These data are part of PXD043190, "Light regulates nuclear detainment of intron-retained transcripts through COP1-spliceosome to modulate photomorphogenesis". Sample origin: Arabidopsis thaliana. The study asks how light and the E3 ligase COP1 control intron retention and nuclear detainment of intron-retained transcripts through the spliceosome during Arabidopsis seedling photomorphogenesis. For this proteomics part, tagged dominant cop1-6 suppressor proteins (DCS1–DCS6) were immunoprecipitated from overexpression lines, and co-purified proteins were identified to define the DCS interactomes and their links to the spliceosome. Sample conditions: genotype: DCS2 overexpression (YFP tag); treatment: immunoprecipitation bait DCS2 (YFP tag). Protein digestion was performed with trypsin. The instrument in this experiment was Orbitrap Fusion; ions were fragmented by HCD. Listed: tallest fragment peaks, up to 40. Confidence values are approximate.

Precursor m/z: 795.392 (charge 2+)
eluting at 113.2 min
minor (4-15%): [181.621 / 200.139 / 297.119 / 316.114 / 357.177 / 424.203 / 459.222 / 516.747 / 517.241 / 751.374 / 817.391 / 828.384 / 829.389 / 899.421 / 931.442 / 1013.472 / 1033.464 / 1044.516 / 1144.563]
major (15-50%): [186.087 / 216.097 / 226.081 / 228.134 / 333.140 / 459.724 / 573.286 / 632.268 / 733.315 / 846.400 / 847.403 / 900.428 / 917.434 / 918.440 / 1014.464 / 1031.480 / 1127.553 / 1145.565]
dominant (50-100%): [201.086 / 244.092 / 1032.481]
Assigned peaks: 333.140 -> y3 | 733.315 -> b8 | 846.400 -> b9 | 917.434 -> b10 | 1031.480 -> b11 | 1144.563 -> b12 | 201.086 -> y2-18 | 316.114 -> y3-17 | 828.384 -> b9-18 | 899.421 -> b10-18 | 1013.472 -> b11-18 | 228.134 -> a3 | 216.097 -> internal SGA | 244.092 -> internal GAD | 357.177 -> internal LNE | 517.241 -> internal PGFSGA
Rank 1: TPGFSGADLANLLNEA
Posterior probability: 0.90
Modifications: none; Bond coverage: 6 of 15; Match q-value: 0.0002; Precursor neutral mass: 1588.769 Da